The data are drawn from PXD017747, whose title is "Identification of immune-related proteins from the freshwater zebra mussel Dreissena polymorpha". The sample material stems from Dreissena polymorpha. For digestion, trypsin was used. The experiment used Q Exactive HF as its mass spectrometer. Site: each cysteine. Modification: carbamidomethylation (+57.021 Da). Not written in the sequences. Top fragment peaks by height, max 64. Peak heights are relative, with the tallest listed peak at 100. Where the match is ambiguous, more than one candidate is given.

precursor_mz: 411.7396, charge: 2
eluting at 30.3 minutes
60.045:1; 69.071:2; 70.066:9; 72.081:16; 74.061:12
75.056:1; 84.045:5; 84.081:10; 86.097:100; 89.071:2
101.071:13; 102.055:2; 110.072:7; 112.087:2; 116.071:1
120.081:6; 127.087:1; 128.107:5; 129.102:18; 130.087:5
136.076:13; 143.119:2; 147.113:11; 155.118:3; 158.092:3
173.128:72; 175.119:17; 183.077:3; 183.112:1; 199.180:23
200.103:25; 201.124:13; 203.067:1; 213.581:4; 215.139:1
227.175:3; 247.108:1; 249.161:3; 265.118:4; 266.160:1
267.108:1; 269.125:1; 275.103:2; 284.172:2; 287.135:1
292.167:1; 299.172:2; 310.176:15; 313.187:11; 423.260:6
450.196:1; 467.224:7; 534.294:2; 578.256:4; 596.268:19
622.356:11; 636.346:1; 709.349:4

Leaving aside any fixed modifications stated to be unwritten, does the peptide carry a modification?
No, none.

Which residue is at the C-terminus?
Residue: lysine (K).

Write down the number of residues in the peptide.
7 residues.

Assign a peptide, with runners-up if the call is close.
TVAQLYK [85%]

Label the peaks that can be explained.
147.113: y1 | 310.176: y2 | 423.260: y3 | 622.356: y5 | 201.124: b2 | 129.102: y1-H2O | 130.087: y1-NH3 | 292.167: y2-H2O | 534.294: y4-NH3 | 183.112: b2-H2O | 74.061: a1 | 173.128: a2 | 200.103: internal-AQ | 299.172: internal-VAQ | 313.187: internal-AQL | 72.081: imm V | 84.045: imm Q-NH3 | 84.081: imm K-NH3 | 86.097: imm L/I | 101.071: imm Q | 136.076: imm Y

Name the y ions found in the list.
y1, y2, y3 and y5.